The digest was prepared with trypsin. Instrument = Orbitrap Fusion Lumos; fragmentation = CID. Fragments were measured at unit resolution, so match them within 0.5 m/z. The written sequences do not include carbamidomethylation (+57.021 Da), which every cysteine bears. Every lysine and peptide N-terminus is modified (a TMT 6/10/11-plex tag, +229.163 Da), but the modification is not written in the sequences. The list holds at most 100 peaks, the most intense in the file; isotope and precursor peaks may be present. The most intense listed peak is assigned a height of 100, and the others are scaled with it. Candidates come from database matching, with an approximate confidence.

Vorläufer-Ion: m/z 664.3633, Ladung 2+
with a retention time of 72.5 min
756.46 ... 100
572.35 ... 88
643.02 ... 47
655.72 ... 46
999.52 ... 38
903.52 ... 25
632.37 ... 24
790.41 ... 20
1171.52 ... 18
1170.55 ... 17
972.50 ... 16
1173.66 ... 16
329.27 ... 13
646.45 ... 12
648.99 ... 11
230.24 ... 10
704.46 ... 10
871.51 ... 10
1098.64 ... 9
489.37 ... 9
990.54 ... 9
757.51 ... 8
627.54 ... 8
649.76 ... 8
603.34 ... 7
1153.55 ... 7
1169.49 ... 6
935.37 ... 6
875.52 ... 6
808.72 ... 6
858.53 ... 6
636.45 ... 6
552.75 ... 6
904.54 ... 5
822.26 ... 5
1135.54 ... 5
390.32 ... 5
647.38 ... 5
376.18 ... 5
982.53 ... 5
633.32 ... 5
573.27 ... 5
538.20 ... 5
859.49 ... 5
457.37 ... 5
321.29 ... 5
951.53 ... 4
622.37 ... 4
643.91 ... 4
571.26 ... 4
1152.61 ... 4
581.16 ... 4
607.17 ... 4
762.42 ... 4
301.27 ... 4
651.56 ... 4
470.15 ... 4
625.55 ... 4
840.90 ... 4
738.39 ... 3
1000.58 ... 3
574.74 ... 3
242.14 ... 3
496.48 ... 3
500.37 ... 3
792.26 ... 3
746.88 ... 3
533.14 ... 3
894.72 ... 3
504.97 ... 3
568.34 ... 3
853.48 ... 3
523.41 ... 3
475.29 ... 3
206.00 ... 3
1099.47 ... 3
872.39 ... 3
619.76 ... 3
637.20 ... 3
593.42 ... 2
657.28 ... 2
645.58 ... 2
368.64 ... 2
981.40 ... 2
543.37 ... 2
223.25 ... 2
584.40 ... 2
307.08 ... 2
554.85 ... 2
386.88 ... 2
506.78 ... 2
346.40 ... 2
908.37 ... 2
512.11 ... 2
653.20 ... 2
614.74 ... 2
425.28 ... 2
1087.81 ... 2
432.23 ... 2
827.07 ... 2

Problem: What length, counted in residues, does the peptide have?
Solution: Residue count: 9.

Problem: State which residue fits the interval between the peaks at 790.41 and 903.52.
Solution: Subtraction gives 113.11, which matches the residue mass of leucine or isoleucine (L/I) (113.08).

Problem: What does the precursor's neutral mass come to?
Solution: The value is 1326.712 Da, the product of (m/z − 1.00728) and 2.

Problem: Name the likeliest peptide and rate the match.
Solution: VQDAFISYR
Reliability: very high

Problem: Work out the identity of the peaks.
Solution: {"301.27": "a1", "329.27": "b1", "425.28": "y3", "457.37": "b2", "572.35": "b3", "573.27": "b3 iso1", "655.72": "precursor-18^2", "738.39": "y6-18", "756.46": "y6", "757.51": "y6 iso1", "790.41": "b5", "853.48": "y7-18", "871.51": "y7", "872.39": "y7 iso1", "903.52": "b6", "904.54": "b6 iso1", "972.50": "b7-18", "982.53": "y8-17", "990.54": "b7", "999.52": "y8", "1000.58": "y8 iso1", "1135.54": "b8-18", "1153.55": "b8"}

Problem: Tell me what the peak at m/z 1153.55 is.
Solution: The peak at m/z 1153.55 is the ion b8, which here means the first 8 residues (VQDAFISY), charge 1+.

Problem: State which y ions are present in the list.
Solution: y3, y6, y7 and y8.